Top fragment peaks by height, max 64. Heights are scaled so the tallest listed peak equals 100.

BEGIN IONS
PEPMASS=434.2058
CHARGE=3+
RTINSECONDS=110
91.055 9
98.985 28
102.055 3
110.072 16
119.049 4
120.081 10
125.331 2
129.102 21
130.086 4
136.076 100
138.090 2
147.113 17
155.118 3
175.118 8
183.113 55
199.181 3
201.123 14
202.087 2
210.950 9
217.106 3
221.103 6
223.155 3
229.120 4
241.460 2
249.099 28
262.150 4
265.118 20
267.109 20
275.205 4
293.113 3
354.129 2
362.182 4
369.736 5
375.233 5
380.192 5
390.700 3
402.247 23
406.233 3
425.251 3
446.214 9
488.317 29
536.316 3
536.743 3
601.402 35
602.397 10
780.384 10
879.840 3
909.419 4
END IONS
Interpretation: EVYEDENFKK, 99%
Modified residues: none; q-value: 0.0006; Precursor neutral mass: 1299.596 Da; Residues the ladder does not order: E1-V2, D5-E6, N7-F8
Annotated peaks: 102.055 = a1, 120.081 = imm F, 129.102 = y1-H2O, 130.086 = y1-NH3, 136.076 = imm Y, 147.113 = y1, 201.123 = a2, 229.120 = b2, 275.205 = y2, 390.700 = y6^2, 446.214 = y7-H2O^2, 536.316 = y4, 536.743 = y8^2, 780.384 = y6, 909.419 = y7

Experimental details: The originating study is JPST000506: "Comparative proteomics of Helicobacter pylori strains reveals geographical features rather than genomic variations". Sample conditions: organism: Helicobacter pylori. The proteins had been digested by trypsin.